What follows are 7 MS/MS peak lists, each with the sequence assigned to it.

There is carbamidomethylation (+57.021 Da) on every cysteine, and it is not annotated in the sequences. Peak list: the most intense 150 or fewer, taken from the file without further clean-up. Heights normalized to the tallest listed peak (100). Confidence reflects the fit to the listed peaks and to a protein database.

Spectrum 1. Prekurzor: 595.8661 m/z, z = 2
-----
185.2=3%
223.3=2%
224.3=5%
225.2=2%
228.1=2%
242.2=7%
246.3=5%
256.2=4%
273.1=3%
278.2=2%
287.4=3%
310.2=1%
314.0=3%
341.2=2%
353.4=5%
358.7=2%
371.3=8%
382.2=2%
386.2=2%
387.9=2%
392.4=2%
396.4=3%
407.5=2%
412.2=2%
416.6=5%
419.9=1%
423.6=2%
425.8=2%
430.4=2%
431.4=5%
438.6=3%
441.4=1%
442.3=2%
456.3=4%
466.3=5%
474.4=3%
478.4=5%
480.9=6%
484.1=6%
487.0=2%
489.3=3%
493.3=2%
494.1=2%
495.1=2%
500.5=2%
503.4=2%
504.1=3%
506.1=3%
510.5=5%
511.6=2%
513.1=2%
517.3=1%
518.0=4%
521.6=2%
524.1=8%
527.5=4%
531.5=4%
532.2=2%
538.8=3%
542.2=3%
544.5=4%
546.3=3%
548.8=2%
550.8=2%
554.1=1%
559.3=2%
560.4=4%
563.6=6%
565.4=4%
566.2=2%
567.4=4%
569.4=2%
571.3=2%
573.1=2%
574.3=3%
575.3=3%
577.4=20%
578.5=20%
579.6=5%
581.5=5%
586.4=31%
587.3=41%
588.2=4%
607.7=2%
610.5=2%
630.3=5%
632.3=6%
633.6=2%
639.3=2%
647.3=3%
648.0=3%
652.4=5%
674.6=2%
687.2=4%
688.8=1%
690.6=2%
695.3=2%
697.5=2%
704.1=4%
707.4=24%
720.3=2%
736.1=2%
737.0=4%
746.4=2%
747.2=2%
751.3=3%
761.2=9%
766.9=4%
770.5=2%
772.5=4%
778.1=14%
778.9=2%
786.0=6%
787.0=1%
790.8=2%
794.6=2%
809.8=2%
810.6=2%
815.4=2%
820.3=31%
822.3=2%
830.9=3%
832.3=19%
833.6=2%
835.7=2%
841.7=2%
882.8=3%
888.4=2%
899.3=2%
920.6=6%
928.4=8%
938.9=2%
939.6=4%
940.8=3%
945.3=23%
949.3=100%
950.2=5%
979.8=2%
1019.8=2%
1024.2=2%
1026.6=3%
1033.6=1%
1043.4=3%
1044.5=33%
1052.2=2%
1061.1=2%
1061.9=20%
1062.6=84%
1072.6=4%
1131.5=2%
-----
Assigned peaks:
707.4 y6
820.3 y7
949.3 y8
1062.6 y9
371.3 b3
484.1 b4
647.3 b5
761.2 b6
832.3 b7
945.3 b8
1044.5 b9
928.4 b8-NH3
586.4 precursor-H2O++
950.2 y8 iso1
Likeliest peptide: KLEIYNAIVK (prob. 99%)

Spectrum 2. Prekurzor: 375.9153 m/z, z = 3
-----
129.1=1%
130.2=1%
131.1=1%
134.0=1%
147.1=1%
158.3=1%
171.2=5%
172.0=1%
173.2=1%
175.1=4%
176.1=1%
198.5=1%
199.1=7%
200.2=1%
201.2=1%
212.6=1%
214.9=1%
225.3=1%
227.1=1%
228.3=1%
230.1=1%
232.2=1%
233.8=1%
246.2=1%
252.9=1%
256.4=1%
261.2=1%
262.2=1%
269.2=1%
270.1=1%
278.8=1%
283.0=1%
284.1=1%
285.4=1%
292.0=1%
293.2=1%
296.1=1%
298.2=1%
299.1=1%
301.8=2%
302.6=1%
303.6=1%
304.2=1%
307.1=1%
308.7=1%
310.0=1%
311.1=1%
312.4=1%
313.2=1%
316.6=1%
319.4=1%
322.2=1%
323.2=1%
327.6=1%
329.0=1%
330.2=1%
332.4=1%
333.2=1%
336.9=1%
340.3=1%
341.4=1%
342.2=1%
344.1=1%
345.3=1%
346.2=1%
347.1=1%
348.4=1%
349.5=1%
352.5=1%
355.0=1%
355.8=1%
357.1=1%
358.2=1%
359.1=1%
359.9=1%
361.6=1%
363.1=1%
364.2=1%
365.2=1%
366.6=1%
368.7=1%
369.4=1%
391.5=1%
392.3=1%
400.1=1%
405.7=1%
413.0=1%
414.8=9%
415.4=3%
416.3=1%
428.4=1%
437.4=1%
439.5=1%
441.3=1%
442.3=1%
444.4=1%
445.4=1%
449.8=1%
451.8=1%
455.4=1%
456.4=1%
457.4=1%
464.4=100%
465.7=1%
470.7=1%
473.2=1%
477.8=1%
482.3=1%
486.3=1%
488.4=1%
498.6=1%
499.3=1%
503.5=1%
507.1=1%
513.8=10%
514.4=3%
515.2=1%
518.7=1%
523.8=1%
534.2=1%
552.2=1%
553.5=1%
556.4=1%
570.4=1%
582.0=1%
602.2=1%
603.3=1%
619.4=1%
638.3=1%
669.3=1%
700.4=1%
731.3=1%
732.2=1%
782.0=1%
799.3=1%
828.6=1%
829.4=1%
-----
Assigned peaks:
301.8 y5++
414.8 y7++
464.4 y8++
513.8 y9++
199.1 b2
171.2 a2
Likeliest peptide: VVVPESVLRK (prob. 90%)

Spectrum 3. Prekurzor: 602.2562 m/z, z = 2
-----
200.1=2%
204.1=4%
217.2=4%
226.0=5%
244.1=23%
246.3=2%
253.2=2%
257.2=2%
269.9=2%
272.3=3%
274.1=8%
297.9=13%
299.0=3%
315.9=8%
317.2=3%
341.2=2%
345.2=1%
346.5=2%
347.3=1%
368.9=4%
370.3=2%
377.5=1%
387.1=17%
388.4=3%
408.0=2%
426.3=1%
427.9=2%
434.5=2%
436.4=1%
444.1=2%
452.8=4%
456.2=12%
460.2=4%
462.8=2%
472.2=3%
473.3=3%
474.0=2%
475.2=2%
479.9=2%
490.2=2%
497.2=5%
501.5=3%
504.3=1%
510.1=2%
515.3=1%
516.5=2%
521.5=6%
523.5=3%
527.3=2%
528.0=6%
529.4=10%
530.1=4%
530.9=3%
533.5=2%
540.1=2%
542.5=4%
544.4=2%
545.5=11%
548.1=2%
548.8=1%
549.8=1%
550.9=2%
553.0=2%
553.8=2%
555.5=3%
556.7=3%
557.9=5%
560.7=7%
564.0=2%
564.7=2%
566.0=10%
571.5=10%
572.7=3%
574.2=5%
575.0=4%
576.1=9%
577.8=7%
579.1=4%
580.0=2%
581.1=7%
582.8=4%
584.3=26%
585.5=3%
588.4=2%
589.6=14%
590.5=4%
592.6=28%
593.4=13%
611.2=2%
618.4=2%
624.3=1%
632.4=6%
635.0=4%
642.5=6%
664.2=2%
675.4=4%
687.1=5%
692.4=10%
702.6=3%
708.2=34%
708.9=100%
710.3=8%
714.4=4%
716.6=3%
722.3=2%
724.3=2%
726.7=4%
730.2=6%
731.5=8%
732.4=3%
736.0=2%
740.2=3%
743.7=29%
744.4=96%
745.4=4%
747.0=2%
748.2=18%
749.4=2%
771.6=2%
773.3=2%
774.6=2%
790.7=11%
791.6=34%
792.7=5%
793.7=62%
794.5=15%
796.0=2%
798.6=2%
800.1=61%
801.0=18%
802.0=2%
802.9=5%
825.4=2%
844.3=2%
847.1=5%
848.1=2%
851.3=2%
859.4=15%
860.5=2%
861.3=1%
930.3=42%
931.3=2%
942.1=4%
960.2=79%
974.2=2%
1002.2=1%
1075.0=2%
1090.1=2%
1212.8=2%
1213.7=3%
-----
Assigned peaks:
244.1 y2
456.2 y4
584.3 y6
744.4 y7
859.4 y8
930.3 y9
274.1 b2
460.2 b4
748.2 b7
960.2 b9
730.2 b7-H2O
317.2 a3
745.4 y7 iso1
749.4 b7 iso1
860.5 y8 iso1
931.3 y9 iso1
Likeliest peptide: ICADCGAPDPK (prob. 99%)

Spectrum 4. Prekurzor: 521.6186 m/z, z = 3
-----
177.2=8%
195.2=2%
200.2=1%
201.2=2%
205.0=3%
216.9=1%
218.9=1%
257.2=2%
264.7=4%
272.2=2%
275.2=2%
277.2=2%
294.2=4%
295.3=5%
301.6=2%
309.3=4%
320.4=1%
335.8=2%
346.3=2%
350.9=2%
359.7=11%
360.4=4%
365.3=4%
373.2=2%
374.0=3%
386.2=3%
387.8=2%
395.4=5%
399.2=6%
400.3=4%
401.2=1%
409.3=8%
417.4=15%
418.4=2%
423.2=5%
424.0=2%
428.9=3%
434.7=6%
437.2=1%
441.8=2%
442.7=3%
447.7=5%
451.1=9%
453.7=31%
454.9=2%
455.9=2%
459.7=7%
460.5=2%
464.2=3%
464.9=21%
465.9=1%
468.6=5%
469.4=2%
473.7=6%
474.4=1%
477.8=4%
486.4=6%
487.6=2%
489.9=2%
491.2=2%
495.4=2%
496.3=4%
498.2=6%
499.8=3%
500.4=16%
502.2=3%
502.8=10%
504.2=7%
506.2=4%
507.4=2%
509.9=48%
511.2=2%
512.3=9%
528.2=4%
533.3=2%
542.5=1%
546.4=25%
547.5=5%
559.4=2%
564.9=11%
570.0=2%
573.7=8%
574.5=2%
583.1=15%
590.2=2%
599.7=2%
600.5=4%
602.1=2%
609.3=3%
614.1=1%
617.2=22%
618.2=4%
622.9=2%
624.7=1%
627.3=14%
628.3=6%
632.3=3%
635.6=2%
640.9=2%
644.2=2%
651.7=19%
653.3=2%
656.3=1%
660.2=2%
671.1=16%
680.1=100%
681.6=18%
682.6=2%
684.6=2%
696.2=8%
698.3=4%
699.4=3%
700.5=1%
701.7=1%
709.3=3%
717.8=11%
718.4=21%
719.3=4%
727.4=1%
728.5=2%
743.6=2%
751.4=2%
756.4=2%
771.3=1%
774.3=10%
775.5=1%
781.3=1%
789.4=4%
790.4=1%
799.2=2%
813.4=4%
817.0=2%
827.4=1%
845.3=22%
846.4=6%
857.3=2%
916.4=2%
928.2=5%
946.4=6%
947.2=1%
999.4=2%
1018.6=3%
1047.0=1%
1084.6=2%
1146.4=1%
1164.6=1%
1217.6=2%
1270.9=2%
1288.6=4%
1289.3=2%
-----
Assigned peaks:
275.2 y2
417.4 y4
546.4 y5
617.2 y6
718.4 y7
359.7 y7++
789.4 y8
395.4 y8++
533.3 y10++
583.1 y11++
651.7 y12++
680.1 y13++
453.7 y13+++
502.8 y14+++
205.0 b2
399.2 b4
498.2 b5
627.3 b6
774.3 b7
387.8 b7++
845.3 b8
423.2 b8++
946.4 b9
473.7 b9++
1288.6 b13
671.1 y13-H2O++
464.9 b9-H2O++
500.4 b10-H2O++
564.9 b11-H2O++
177.2 a2
418.4 y4 iso1
547.5 y5 iso1
618.2 y6 iso1
628.3 b6 iso1
719.3 y7 iso1
790.4 y8 iso1
846.4 b8 iso1
Likeliest peptide: GFGHVEFATAEAAKK (prob. 99%)

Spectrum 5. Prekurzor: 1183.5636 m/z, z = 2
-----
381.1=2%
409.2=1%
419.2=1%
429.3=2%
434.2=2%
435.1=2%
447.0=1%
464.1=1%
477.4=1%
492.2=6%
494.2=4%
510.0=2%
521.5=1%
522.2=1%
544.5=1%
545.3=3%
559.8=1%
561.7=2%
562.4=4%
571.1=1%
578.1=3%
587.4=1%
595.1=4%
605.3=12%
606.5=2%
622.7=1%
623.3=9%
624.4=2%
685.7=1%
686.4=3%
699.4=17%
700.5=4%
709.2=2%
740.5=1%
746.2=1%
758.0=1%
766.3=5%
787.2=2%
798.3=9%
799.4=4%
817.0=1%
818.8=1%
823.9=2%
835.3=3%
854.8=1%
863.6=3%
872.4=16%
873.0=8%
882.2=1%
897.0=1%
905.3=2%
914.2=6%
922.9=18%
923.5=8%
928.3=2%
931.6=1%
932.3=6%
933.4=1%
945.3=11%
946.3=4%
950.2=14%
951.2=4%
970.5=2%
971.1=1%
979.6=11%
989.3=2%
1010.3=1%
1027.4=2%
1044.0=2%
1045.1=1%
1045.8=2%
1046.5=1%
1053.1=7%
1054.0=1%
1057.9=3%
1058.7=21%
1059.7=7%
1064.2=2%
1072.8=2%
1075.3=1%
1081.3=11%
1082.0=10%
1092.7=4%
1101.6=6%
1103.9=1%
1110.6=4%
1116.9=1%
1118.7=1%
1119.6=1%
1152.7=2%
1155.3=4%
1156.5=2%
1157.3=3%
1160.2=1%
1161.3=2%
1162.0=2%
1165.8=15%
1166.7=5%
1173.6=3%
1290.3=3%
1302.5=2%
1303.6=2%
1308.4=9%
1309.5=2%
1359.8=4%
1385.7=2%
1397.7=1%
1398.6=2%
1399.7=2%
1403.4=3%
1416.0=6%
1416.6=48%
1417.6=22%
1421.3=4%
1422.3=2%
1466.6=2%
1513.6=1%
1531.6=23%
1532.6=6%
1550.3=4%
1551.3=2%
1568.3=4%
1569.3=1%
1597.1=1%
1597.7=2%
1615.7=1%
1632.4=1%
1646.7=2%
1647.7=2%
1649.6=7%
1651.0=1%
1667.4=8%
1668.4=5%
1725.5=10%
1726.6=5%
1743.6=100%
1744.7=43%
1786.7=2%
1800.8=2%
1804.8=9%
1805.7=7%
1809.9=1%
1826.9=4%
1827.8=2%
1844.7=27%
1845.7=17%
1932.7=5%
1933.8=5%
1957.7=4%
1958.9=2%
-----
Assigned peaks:
562.4 y5
699.4 y6
798.3 y7
945.3 y8
1058.7 y9
1173.6 y10
1302.5 y11
1416.6 y13
1531.6 y14
766.3 y14++
1646.7 y15
823.9 y15++
1743.6 y16
872.4 y16++
1844.7 y17
922.9 y17++
1957.7 y18
979.6 y18++
1053.1 y19++
1081.3 y20++
623.3 b6
835.3 b8
950.2 b9
1308.4 b13
1421.3 b14
1667.4 b16
1804.8 b17
1932.7 b18
545.3 y5-NH3
1398.6 y13-H2O
605.3 b6-H2O
932.3 b9-H2O
1290.3 b13-H2O
1403.4 b14-H2O
1649.6 b16-H2O
494.2 a5
595.1 a6
606.5 b6-H2O iso1
624.4 b6 iso1
700.5 y6 iso1
799.4 y7 iso1
933.4 b9-H2O iso1
946.3 y8 iso1
951.2 b9 iso1
1059.7 y9 iso1
1303.6 y11 iso1
1309.5 b13 iso1
1399.7 y13-H2O iso1
1417.6 y13 iso1
1422.3 b14 iso1
1532.6 y14 iso1
1647.7 y15 iso1
1668.4 b16 iso1
1744.7 y16 iso1
1805.7 b17 iso1
1845.7 y17 iso1
1933.8 b18 iso1
1958.9 y18 iso1
Likeliest peptide: GFGFITPDDGGEDLFVHQSSLK (prob. 99%)

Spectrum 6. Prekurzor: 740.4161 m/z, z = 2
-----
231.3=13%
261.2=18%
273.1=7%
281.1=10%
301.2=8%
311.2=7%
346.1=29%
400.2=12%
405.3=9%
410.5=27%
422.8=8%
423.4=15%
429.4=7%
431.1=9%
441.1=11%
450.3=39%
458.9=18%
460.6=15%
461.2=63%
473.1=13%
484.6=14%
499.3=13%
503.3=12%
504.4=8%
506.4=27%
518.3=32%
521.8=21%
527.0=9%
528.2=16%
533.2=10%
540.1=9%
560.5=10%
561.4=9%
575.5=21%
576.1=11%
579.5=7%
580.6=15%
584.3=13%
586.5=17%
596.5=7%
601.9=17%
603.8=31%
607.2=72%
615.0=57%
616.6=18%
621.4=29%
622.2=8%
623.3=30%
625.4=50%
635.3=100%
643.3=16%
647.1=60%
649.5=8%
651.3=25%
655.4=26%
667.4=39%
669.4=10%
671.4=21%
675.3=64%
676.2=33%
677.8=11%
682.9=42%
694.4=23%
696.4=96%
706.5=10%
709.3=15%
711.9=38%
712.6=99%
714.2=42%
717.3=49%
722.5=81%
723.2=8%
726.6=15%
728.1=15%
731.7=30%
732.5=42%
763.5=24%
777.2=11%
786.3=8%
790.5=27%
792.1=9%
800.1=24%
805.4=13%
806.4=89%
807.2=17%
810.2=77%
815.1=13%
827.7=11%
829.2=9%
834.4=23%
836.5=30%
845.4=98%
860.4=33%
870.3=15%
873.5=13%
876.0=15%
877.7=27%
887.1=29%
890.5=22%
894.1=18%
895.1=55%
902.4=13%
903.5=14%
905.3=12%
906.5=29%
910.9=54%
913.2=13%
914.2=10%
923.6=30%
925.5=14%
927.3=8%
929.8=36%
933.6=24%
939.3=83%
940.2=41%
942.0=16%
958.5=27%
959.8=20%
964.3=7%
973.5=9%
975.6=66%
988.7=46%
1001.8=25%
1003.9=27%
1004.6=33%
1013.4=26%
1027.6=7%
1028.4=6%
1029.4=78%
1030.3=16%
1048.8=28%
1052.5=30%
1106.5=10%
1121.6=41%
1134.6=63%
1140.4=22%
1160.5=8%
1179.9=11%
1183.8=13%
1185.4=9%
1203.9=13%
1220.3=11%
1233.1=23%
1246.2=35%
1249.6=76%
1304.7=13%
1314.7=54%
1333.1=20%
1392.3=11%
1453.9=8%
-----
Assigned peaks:
575.5 y5
717.3 y7
845.4 y8
958.5 y9
1029.4 y10
1249.6 y12
625.4 y12++
635.3 b6
763.5 b7
834.4 b8
905.3 b9
1030.3 y10 iso1
Likeliest peptide: MVGYALQAADILSK (prob. 99%)

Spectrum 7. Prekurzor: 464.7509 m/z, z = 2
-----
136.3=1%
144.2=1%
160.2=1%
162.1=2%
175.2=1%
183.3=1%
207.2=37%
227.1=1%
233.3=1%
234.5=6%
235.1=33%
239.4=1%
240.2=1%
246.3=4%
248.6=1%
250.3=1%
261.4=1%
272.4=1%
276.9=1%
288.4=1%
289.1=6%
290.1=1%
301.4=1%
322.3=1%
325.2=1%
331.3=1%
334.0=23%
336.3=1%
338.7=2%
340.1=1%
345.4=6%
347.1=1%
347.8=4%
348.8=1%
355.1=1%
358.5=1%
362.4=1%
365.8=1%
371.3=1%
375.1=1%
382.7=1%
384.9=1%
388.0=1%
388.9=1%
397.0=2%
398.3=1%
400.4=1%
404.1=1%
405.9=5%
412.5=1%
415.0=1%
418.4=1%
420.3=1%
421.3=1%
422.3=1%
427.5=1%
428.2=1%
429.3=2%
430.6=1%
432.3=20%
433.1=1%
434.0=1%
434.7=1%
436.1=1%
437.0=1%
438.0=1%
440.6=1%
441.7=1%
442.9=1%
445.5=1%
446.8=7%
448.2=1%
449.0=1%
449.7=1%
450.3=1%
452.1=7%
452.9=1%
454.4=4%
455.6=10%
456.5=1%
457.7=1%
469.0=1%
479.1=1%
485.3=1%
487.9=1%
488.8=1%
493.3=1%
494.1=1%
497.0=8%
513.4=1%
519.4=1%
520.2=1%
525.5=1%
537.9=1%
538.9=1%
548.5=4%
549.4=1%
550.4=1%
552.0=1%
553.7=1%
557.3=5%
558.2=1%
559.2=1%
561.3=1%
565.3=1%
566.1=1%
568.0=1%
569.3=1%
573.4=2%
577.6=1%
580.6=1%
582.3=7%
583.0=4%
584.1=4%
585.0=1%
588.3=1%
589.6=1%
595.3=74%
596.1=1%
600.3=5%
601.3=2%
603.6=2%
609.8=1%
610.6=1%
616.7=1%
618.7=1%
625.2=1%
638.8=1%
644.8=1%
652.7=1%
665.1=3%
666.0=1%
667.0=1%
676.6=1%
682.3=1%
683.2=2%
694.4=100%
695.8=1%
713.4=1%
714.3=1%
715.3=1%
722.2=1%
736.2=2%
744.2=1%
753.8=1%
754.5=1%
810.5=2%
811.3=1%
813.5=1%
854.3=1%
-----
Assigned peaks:
246.3 y2
345.4 y3
432.3 y4
595.3 y5
694.4 y6
347.8 y6++
235.1 b2
334.0 b3
497.0 b4
207.2 a2
455.6 precursor-H2O++
Likeliest peptide: SFVYSVAR (prob. 99%)

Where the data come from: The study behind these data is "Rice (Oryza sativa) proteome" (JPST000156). The sample analysed here came from Oryza sativa. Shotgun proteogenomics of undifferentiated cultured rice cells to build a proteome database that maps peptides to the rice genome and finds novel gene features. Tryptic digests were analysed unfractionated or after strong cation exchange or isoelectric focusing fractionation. Digestion enzyme: trypsin. Measured on LTQ Orbitrap. Fragment masses are of low resolution, good to about 0.5 m/z.